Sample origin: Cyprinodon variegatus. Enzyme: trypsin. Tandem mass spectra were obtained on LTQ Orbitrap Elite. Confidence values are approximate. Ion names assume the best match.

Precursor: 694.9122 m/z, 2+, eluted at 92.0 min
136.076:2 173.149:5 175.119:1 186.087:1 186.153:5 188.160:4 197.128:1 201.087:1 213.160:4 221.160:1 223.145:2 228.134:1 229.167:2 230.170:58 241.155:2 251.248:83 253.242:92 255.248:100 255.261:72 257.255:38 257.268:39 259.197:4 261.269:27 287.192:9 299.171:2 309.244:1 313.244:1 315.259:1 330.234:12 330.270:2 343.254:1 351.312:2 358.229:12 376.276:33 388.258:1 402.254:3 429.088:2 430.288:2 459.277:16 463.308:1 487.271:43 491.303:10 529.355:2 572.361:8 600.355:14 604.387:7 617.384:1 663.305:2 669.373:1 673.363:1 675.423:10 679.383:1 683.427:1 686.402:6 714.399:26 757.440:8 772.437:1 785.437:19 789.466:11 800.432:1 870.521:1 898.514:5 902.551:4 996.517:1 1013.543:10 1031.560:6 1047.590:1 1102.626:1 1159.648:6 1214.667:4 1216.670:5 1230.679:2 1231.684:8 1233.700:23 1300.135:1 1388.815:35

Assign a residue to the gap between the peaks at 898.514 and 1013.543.
That is a gap of 115.029, so it matches aspartate (D) (residue mass 115.027).

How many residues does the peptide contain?
Residues: 9.

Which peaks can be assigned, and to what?
whole tag 230.170, a1 259.197, b1 287.192, INA internal 299.171, a2 330.234, b2 358.229, y1 376.276, a3 459.277, b3 487.271, y2 491.303, a4 572.361, b4 600.355, y3 604.387, y4 675.423, prec-NH3++ 686.402, b5 714.399, a6 757.440, y5-NH3 772.437, b6 785.437, y5 789.466, a7 870.521, b7 898.514, y6 902.551, b8-NH3 996.517, b8 1013.543, y8 1102.626, prec 1388.815

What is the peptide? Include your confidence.
1. (tmt)-GAEINALDK(tmt) 0.99

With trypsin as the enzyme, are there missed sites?
It has none.

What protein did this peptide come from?
Myotrophin (A0A3Q2C6S6), residues 61 to 69.